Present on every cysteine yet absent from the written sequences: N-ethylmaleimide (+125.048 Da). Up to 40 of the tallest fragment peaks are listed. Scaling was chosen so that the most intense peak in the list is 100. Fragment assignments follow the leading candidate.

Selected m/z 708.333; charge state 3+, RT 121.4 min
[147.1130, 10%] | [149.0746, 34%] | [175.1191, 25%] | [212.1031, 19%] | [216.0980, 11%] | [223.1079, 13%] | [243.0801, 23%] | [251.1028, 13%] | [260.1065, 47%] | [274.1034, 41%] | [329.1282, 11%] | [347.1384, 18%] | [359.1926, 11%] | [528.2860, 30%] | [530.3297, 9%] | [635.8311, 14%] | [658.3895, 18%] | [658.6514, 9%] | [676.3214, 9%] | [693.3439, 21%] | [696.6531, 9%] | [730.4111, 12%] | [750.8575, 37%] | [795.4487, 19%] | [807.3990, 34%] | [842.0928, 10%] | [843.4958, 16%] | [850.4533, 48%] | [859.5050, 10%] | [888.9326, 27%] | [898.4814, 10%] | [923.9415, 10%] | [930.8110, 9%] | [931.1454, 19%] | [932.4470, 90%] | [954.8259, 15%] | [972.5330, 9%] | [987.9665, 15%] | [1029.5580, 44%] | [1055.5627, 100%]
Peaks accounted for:
y_1 +R: 175.1191
y_4 +EII: 530.3297
y_5 +Q: 658.3895
y_6 +H: 795.4487
y_8 +PY: 1055.5627
y_8++: 528.2860
y_10++ +SQ: 635.8311
y_11++ +D: 693.3439
y_12++ +D: 750.8575
y_13++ +L: 807.3990
y_14++ +Y: 888.9326
y_15++ +S: 932.4470
b_2 +MQ: 260.1065
b_3 +S: 347.1384
y_15-NH3++: 923.9415
y_16-NH3++: 987.9665
b_2-NH3: 243.0801
b_3-H2O: 329.1282
int QS: 216.0980
int SY-CO: 223.1079
int SY: 251.1028
Best candidate: MQSYLDDSQPYHQEIIR
Certainty: confident, 99%
Elemental formula: C92H139N25O31S
Monoisotopic mass: 2121.9790 Da
Bond coverage: 11 of 16
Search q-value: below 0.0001

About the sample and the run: The sample material stems from Drosophila melanogaster. Digestion enzyme: trypsin. MS2 spectra: HCD, acquired on Q Exactive Plus.